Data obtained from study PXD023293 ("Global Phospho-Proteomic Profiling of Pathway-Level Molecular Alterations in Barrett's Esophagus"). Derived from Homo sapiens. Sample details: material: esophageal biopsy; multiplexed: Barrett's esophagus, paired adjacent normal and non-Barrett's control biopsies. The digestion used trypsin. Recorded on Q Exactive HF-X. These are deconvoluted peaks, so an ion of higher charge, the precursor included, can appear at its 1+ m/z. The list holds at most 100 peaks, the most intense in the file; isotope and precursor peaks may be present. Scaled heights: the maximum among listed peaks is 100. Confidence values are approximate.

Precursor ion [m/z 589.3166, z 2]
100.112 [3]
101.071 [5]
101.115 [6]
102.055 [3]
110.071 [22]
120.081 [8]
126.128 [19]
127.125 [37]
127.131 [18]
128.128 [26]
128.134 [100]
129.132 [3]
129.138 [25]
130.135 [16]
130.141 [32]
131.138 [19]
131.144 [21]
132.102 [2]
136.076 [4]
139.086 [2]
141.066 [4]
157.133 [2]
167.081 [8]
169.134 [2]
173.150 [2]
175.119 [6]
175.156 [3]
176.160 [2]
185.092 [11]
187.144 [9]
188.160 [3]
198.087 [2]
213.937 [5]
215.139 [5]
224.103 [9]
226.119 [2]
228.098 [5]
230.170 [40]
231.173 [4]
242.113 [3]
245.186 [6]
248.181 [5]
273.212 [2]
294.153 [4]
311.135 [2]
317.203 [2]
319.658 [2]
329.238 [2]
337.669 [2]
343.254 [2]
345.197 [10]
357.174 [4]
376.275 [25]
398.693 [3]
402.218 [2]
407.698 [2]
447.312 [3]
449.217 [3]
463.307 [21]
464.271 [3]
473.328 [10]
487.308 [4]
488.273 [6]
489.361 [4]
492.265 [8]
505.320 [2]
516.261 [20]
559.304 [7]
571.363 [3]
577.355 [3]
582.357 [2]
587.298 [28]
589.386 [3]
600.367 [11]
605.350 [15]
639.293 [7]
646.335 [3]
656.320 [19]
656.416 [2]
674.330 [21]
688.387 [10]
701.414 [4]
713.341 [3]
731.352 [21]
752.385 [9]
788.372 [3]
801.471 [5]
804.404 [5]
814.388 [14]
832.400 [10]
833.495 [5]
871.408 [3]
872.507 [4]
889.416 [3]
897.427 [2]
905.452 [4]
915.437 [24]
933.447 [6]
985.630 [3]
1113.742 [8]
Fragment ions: reporter ion (126.128), reporter ion (127.125), reporter ion (127.131), reporter ion (128.128), reporter ion (128.134), reporter ion (129.132), reporter ion (129.138), reporter ion (130.135), reporter ion (130.141), reporter ion (131.138), reporter ion (131.144), y1 (132.102), intact tag (230.170), intact tag+i (231.173), y2 (245.186), a1 (317.203), b1 (345.197), b2 (402.218), b3 (516.261), a4 (559.304), b4 (587.298), a5 (646.335), b5-H2O (656.320), b5 (674.330), b6-H2O (713.341), b6 (731.352), a7 (804.404), b7-H2O (814.388), b7 (832.400), a8 (905.452), b8-H2O (915.437), b8 (933.447)
Sequence: [+229.1629]-DGNASGTTLL (prob. 99%)
Error: -0.2 ppm
Bonds covered: 9 of 9
Measured neutral mass: 1176.619 Da
Termini: one end was not made by the enzyme
Stretches of unproven order: none